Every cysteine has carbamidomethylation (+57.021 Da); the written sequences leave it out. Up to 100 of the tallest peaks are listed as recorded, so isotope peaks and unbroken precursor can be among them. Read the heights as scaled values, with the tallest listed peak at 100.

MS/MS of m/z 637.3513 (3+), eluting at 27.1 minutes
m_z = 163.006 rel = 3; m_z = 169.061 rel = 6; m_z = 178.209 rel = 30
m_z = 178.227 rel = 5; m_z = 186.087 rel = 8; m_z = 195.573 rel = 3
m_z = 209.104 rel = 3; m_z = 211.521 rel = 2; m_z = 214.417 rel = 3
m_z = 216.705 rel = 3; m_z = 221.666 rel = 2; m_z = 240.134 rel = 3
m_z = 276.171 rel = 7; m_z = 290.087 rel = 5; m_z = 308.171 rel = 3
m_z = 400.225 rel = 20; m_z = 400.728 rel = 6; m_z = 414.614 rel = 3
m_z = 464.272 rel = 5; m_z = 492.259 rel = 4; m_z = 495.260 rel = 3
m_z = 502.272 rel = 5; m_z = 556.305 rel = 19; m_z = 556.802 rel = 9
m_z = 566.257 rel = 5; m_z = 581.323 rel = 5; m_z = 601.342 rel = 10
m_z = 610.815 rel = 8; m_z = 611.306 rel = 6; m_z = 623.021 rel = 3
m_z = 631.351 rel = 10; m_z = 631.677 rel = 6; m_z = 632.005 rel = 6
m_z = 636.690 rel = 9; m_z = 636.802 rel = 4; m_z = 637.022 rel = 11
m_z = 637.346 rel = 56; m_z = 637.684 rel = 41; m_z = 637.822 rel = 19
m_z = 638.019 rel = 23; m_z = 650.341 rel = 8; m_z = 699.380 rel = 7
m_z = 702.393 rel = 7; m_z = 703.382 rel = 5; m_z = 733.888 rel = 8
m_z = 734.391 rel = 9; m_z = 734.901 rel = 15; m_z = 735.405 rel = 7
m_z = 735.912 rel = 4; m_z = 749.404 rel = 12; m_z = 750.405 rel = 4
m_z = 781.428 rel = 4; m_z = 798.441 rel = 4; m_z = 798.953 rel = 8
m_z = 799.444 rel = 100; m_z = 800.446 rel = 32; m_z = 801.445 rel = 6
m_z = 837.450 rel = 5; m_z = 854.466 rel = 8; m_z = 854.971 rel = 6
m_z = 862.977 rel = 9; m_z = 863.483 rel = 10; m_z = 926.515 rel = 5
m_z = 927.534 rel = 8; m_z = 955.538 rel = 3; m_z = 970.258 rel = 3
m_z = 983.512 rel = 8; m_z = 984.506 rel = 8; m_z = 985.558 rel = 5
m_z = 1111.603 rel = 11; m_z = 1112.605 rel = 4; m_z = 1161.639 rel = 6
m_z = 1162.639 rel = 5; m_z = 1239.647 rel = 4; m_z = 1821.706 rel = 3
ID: GQQKAHVSFKPTVAQQR
Conf.: 99%
Also possible: n/a
Modifications: none
Calculated monoisotopic mass: 1909.0282 Da
Precursor error: +2.0 ppm
Cleavages seen: 11 of 16
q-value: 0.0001
Marked peaks:
502.272: y4+
601.342: y5+
702.393: y6+
799.444: y7+
400.225: y7++
927.534: y8+
464.272: y8++
1161.639: y10+
581.323: y10++
699.380: y12++
734.901: y13++
798.953: y14++
862.977: y15++
186.087: b2+
650.341: b6+
749.404: b7+
983.512: b9+
492.259: b9++
1111.603: b10+
556.305: b10++
781.428: y7-H2O+
854.466: y15-NH3++
169.061: b2-NH3+
495.260: b5-H2O+
631.351: precursor-H2O+++
209.104: internal AH
276.171: internal FK
308.171: internal AHV
400.728: y7++ isotope
556.802: b10++ isotope
735.405: y13++ isotope
735.912: y13++ 2nd isotope
750.405: b7+ isotope
800.446: y7+ isotope
801.445: y7+ 2nd isotope
854.971: y15-NH3++ isotope
863.483: y15++ isotope
984.506: b9+ isotope
1112.605: b10+ isotope
1162.639: y10+ isotope

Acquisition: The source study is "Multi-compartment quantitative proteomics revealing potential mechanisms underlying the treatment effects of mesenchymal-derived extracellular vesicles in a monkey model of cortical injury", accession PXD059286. The sample comes from Macaca mulatta. Sample details: material: depleted plasma; health: cortical injury of primary motor cortex; time: 14 days after injury (before second infusion). Proteolytic enzyme: trypsin. Precursors were fragmented using HCD; instrument: Orbitrap Fusion Lumos.